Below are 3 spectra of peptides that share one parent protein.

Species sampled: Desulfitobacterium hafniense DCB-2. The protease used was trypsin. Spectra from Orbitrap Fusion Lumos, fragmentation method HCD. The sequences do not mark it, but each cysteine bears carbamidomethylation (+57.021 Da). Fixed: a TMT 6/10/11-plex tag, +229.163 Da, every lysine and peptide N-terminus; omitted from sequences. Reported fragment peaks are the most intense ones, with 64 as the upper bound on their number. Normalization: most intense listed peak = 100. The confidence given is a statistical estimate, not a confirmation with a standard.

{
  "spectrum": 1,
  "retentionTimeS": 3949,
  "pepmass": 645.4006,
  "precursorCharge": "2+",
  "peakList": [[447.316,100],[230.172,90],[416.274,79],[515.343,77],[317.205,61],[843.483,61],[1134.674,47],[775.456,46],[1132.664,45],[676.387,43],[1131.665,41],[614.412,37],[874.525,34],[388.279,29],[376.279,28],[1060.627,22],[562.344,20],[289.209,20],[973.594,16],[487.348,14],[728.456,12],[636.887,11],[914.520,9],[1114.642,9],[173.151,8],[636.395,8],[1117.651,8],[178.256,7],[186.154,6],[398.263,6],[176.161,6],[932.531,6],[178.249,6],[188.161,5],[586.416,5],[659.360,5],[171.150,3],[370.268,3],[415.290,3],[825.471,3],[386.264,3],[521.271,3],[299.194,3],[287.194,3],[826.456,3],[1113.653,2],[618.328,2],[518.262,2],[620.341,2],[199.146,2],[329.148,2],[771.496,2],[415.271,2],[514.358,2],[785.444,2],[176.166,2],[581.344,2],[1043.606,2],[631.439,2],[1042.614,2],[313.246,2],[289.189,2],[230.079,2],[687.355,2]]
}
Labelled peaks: y1 376.279, y2 447.316, y3 562.344, y4 676.387, y5 775.456, y6 874.525, y7 973.594, b1 317.205, b2 416.274, b3 515.343, b4 614.412, b5 728.456, b6 843.483, b7 914.520, y4-NH3 659.360, b2-H2O 398.263, b6-H2O 825.471, b6-NH3 826.456, a1 289.209, a2 388.279, a3 487.348, a4 586.416, p-H2O^2 636.395, p-NH3^2 636.887, internal VV-CO 171.150, internal VV 199.146, internal ND 230.079, internal VND 329.148, whole tag 230.172
Rank 1: SVVVNDAK, 0.99

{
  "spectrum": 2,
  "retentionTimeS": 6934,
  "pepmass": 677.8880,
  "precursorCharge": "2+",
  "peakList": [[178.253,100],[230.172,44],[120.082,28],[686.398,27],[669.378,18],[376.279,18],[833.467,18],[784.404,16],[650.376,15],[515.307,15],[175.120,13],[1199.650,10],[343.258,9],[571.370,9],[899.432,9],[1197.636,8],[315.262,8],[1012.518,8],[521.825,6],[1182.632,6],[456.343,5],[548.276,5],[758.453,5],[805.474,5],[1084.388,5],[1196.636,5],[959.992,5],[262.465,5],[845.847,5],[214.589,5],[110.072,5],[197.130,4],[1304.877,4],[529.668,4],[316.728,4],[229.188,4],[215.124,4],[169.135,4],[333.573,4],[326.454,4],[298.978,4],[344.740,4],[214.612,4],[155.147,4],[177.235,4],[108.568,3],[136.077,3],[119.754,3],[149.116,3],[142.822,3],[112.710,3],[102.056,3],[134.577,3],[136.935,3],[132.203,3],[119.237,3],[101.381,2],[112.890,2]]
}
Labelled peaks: y1 175.120, y5 669.378, y6 784.404, y7 899.432, y8 1012.518, b1 343.258, b2 456.343, b3 571.370, b4 686.398, b5 833.467, a1 315.262, a5 805.474, Imm-F 120.082, whole tag 230.172
Rank 1: LIDDFIFSR, 0.99

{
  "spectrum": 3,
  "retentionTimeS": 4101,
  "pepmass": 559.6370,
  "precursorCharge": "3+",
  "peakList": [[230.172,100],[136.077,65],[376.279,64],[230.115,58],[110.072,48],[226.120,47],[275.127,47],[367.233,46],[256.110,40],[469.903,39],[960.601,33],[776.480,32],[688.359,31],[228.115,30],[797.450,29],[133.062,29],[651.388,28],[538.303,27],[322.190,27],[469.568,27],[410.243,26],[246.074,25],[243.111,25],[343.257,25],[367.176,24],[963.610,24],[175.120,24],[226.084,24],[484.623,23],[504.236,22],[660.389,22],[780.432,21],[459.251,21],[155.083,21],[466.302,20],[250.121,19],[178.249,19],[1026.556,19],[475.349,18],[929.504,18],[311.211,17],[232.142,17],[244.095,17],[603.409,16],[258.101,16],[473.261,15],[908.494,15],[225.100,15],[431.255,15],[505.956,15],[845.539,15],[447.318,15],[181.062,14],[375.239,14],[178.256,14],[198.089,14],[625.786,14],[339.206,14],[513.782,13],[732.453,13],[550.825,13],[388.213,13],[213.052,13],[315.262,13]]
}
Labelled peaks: y1 175.120, y3 375.239, y4 538.303, y5 651.388, y6 780.432, y8 908.494, b1 367.233, b2 466.302, Imm-H 110.072, Imm-Y 136.077, whole tag 230.172
Rank 1: HVSESGAELYSIR, 0.99

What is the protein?
Sulfite reductase, dissimilatory-type beta subunit (Dhaf_0253, B8G0Q2).

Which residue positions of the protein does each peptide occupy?
HVSESGAELYSIR (39-51), SVVVNDAK (222-229), LIDDFIFSR (333-341).

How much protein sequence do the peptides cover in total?
30 of 352 residues covered (9%).